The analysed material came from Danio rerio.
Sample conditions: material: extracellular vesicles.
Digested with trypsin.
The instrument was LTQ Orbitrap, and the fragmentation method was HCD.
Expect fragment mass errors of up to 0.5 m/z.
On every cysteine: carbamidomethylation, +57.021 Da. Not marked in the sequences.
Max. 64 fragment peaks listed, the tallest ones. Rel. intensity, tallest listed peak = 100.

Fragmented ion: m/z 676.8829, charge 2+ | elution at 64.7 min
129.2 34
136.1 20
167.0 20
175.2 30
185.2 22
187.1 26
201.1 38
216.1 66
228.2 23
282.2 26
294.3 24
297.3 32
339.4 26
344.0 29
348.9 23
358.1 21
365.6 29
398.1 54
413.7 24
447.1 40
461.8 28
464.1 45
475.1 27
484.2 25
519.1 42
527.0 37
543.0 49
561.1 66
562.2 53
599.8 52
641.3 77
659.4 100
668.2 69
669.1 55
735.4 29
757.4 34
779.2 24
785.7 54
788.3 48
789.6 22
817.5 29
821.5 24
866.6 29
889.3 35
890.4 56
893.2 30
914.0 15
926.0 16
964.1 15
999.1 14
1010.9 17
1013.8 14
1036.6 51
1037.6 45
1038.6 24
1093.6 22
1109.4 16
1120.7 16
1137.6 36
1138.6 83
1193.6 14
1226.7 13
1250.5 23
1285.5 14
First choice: SQTFTVKPIGFK
Posterior probability: 0.99
Chemical formula: C64H101N15O17 | Theoretical neutral mass: 1351.7500 Da | Error: +0.9 ppm | Cleavages seen: 4 of 11 | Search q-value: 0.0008 | Neutral mass: 1351.751 Da | Order not shown by the fragments: S1-Q2, F4-T5, V6-K7, P8-K12
Peak identities:
- 561.1: y5
- 788.3: y7
- 1036.6: y9
- 519.1: y9++
- 1137.6: y10
- 216.1: b2
- 447.1: b4-NH3 or y4-NH3
- 464.1: y4 or b4
- 889.3: y8 or b8